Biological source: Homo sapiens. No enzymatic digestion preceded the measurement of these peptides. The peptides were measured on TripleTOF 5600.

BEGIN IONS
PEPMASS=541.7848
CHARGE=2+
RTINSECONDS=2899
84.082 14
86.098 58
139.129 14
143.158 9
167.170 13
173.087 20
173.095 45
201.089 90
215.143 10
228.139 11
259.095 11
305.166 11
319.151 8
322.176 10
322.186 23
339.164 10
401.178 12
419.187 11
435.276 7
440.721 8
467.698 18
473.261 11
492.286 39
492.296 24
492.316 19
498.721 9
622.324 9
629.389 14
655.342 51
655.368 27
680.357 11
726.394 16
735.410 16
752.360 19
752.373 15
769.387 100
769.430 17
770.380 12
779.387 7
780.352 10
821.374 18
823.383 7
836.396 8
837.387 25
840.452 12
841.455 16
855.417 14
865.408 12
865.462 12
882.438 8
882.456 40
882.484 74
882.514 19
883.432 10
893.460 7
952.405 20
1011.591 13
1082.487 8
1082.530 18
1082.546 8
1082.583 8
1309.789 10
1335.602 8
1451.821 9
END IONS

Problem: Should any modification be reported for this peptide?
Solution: No modifications to list.

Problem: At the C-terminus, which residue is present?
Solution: Phenylalanine, written F.

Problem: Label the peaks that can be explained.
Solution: 322.186 y2 +RF, 435.276 y3 +I, 492.296 y4 +G, 655.368 y5 +Y, 769.387 y6 +N, 882.484 y7 +I, 201.089 b2 +AE, 305.166 y2-NH3, 752.373 y6-NH3, 865.462 y7-NH3, 173.095 a2, 86.098 L/I immonium

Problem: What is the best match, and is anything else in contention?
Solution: AEINYGIRF, probability 99%

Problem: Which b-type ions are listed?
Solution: b2.

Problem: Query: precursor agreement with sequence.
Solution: The calculated value is m/z 541.7851, and the resulting error is -0.6 ppm.